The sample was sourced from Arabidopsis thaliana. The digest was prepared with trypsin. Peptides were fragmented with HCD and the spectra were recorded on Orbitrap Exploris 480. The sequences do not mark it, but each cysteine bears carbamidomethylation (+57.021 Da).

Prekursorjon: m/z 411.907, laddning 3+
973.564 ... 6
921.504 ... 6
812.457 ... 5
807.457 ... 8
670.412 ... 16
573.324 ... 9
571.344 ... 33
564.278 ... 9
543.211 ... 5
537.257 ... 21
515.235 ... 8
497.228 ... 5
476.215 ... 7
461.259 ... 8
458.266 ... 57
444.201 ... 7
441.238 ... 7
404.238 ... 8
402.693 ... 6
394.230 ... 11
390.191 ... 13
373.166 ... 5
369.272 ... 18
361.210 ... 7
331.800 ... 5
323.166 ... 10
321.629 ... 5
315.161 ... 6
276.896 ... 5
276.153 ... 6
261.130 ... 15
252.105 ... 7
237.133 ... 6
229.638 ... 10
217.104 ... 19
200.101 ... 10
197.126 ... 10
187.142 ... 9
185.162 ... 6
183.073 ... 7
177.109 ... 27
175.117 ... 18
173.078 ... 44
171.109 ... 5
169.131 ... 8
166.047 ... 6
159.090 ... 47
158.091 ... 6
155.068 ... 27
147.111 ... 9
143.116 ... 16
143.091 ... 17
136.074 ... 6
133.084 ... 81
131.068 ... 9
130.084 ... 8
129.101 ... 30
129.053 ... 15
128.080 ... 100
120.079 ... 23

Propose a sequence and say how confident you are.
AQINHVLPVSR, 99%

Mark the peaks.
458.266 [y4] | 571.344 [y5] | 175.117 [y1] | 670.412 [y6] | 200.101 [b2] | 229.638 [y4^2] | 323.166 [b6-H2O^2] | 573.324 [y10-NH3^2] | 564.278 [b5] | 807.457 [y7] | 404.238 [y7^2] | 461.259 [y8^2] | 441.238 [y4-NH3] | 183.073 [b2-NH3] | 361.210 [y3] | 921.504 [y8] | 158.091 [y1-NH3]